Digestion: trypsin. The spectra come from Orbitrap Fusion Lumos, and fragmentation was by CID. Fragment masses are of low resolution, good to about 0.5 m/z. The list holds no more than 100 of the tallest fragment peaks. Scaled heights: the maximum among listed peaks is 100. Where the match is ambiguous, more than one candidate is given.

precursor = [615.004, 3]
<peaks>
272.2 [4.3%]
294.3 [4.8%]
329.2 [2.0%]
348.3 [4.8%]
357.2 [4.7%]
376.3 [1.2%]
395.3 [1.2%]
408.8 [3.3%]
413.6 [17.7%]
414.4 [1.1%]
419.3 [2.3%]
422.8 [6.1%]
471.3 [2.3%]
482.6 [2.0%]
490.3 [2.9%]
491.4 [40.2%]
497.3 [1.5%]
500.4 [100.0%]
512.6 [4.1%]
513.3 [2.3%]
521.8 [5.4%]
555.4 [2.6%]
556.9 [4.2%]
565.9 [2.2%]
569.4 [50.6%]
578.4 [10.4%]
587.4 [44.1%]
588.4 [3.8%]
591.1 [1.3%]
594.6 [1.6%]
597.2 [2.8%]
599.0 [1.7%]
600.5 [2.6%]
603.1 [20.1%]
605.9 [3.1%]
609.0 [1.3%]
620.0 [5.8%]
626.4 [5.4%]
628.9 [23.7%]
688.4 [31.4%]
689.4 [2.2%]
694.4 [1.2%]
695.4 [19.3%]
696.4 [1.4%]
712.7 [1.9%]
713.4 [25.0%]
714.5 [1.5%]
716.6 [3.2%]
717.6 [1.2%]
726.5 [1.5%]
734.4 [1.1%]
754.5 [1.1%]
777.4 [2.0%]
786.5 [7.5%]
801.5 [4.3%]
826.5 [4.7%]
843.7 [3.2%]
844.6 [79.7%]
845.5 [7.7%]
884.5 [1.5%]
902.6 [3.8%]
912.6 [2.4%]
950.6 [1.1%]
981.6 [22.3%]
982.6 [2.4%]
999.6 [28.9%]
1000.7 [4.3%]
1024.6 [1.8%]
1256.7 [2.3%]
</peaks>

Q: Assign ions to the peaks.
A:
y2: 272.2
y3: 419.3
y4: 490.3
y5: 587.4
y5++: 294.3
y6: 688.4
y7: 801.5
y8: 902.6
y9: 999.6
y9++: 500.4
y10++: 565.9
b1: 329.2
b4: 626.4
b5: 713.4
b6: 844.6
b7++: 471.3
b8++: 521.8
b9++: 578.4
b10: 1256.7
b10++: 628.9
b13++: 786.5
y9-H2O: 981.6
y9-H2O++: 491.4
b5-H2O: 695.4
b10-H2O++: 620.0
b13-H2O++: 777.4
y5-H2O or b9-H2O++: 569.4
y5 M+1: 588.4
y6 M+1: 689.4
b5-H2O M+1: 696.4
b5 M+1: 714.5
b6 M+1: 845.5
y9-H2O M+1: 982.6
y9 M+1: 1000.7

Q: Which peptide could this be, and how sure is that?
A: [+229.1629]-VPAESMPTLTPAFPR (prob. 0.99)

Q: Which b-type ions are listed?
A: b1, b4, b5, b6, b7, b8, b9, b10 and b13.